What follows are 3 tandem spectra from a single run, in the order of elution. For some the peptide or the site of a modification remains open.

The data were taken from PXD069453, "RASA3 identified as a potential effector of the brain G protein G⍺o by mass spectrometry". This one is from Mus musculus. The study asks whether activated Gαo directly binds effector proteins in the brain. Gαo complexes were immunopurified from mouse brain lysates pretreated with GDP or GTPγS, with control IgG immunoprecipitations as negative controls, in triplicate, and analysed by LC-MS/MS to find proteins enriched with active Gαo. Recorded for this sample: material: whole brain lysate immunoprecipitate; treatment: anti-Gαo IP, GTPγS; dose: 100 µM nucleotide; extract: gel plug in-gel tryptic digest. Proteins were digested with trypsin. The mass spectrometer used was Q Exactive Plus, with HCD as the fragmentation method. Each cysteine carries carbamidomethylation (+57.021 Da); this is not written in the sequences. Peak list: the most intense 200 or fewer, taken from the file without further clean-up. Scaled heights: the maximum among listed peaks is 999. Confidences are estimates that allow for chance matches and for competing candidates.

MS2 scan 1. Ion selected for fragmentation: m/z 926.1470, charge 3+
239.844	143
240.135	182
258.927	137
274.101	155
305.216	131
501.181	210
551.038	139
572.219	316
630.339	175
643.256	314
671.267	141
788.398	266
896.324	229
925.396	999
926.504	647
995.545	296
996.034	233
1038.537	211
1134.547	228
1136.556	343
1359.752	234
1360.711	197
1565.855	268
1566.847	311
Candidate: ESGLGGGAASPPAASPFLGLHIASPPNFR selected as M+1 (uncertain, 60%) / another sequence or form (uncertain, 40%)
Observed mass: 2775.419 Da (M+1 peak)
Peaks accounted for:
- y14 isotope, 1566.847
- y14, 1565.855
- y7, 788.398
- y9, 1038.537
- b3, 274.101

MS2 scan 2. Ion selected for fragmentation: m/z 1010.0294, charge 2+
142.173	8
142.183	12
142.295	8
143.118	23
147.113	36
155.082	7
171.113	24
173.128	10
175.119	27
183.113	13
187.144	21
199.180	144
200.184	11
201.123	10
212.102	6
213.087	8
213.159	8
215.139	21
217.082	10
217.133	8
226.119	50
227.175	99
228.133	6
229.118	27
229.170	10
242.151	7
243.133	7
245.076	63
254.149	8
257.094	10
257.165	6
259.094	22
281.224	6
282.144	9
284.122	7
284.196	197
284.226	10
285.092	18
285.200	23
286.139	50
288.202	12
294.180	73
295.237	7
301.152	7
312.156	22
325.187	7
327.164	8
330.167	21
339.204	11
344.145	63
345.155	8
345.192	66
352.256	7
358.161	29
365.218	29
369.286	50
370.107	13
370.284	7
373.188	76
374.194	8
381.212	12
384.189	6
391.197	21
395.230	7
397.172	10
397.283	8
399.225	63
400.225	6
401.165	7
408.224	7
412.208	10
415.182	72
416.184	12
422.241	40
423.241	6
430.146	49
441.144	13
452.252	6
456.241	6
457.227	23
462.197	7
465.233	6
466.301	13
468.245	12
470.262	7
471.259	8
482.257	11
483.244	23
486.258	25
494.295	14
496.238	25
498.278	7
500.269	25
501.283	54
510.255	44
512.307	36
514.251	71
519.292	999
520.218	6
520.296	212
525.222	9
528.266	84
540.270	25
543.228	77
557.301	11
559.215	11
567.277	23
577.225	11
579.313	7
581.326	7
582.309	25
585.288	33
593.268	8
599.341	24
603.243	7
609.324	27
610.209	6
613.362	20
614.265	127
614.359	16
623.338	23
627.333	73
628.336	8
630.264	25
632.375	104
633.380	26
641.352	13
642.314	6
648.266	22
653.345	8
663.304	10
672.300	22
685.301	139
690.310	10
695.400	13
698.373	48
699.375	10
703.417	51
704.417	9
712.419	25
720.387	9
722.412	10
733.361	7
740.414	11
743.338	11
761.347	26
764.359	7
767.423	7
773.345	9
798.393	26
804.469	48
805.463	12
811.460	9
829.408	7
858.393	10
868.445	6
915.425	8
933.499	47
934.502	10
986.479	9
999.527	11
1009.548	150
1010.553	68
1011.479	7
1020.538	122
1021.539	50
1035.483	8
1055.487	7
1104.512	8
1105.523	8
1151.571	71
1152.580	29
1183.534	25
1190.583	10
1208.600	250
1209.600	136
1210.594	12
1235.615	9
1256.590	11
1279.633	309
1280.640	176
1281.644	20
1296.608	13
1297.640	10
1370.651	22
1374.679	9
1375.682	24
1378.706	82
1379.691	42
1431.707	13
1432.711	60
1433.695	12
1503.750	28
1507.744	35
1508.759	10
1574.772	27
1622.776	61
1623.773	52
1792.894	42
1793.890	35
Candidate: IIGLDQ(deam)VAGMSETALPGAFK (secure, 99%)
Chemical formula: C90H147N21O29S | Share of listed intensity explained: 63% | Bond coverage: 18 of 19 | Observed mass: 2018.044 Da
Peaks accounted for:
- y5, 519.292
- y13, 1279.633
- y12, 1208.600
- y5 isotope, 520.296
- b3, 284.196
- y13 isotope, 1280.640
- a2, 199.180
- y12 isotope, 1209.600
- y10, 1020.538
- y6, 632.375
- b2, 227.175
- y14, 1378.706
- internal-PGAF, 373.188
- y2, 294.180
- internal-GLDQ(deam), 415.182
- y11, 1151.571
- internal-DQ(deam)V, 344.145
- internal-DQ(deam), 245.076
- internal-IGLD, 399.225
- y16, 1622.776
- y16 isotope, 1623.773
- y7, 703.417
- internal-GLD, 286.139
- a4, 369.286
- internal-PGA, 226.119
- y10 isotope, 1021.539
- y8, 804.469
- y9, 933.499
- y18, 1792.894
- y4, 422.241
- b5, 512.307
- y1, 147.113
- y15, 1507.744
- y18 isotope, 1793.890
- y11 isotope, 1152.580
- internal-LDQ(deam), 358.161
- y3, 365.218
- internal-LD, 229.118
- y6 isotope, 633.380
- internal-IG, 171.113
- b3 isotope, 285.200
- internal-LDQ(deam)V, 457.227
- internal-IG-CO, 143.118
- b6-H2O, 623.338
- b14-NH3, 1370.651
- y13 2nd isotope, 1281.644
- b5-H2O, 494.295
- b6, 641.352
- y12 2nd isotope, 1210.594
- internal-GLDQ(deam) isotope, 416.184
- a2 isotope, 200.184
- b7, 740.414
- b10, 999.527
- internal-ALPG, 339.204
- y15 isotope, 1508.759
- internal-SE, 217.082
- y12-H2O, 1190.583
- internal-LD-CO, 201.123
- y9 isotope, 934.502
- b7-H2O, 722.412
- b8, 811.460
- y7 isotope, 704.417
- internal-PGAF isotope, 374.194
- b4, 397.283
- internal-PG, 155.082
- internal-VAG, 228.133
- internal-IGLD isotope, 400.225
- y4 isotope, 423.241

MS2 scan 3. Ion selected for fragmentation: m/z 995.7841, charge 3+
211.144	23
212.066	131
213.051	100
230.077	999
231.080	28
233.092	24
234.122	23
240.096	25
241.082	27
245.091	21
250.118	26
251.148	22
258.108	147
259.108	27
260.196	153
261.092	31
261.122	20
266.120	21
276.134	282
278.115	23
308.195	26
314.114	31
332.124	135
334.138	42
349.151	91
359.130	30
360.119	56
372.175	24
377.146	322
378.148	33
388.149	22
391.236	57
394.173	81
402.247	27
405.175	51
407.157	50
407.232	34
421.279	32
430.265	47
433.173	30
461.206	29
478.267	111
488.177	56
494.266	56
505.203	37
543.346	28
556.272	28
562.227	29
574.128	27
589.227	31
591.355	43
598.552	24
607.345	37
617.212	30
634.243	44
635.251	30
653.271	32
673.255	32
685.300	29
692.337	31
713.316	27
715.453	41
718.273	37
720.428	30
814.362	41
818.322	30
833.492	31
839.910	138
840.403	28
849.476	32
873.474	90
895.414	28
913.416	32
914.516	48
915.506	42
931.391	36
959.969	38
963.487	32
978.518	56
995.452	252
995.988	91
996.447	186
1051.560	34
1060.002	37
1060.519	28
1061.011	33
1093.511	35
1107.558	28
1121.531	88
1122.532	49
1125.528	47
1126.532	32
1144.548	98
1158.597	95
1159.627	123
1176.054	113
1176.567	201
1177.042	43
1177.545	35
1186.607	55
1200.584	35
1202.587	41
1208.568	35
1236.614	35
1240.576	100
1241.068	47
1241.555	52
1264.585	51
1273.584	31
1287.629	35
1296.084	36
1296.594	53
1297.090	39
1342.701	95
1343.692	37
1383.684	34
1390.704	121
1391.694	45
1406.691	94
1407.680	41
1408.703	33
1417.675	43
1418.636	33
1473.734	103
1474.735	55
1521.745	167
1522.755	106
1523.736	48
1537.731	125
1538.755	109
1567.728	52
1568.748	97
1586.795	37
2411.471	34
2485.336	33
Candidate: DNFQETMEAMHIMGFSHEEILSM(ox)LK selected as M+1 (probable, 95%)
Chemical formula: C128H198N32O42S4 | Share of listed intensity explained: 53% | Bond coverage: 18 of 24 | Observed mass: 2984.330 Da (M+1 peak)
Peaks accounted for:
- b2, 230.077
- b3, 377.146
- internal-FQ, 276.134
- precursor^3, 995.452
- y2, 260.196
- internal-QE, 258.108
- internal-MEA, 332.124
- b2-H2O, 212.066
- y13, 1537.731
- y20^2, 1176.054
- y13-CH4SO, 1473.734
- y21^2, 1240.576
- b2-NH3, 213.051
- y12-CH4SO, 1342.701
- y12, 1406.691
- a3, 349.151
- y8, 978.518
- b3-NH3, 360.119
- y4, 494.266
- b4-NH3, 488.177
- y13-CH4SO isotope, 1474.735
- y22-NH3^2 isotope, 1296.594
- internal-FQE, 405.175
- y8-CH4SO, 914.516
- y4-CH4SO, 430.265
- y19^2, 1125.528
- y21^2 isotope, 1241.068
- b5, 634.243
- y10, 1202.587
- y22-NH3^2 2nd isotope, 1297.090
- y16^2, 959.969
- b6-NH3, 718.273
- y5, 607.345
- y18^2, 1060.002
- b4, 505.203
- y22-NH3^2, 1296.084
- y21-CH4SO^2, 1208.568
- y3, 407.232
- b3 isotope, 378.148
- y7, 849.476
- internal-MEA-H2O, 314.114
- internal-ME, 261.092
- b5-NH3, 617.212
- internal-TMEA, 433.173
- b14^2, 818.322
- b3-H2O, 359.130
- b5 isotope, 635.251
- y6, 720.428
- y5-CH4SO, 543.346
- b2 isotope, 231.080
- internal-QE-H2O, 240.096
- internal-EEI, 372.175
- internal-HI, 251.148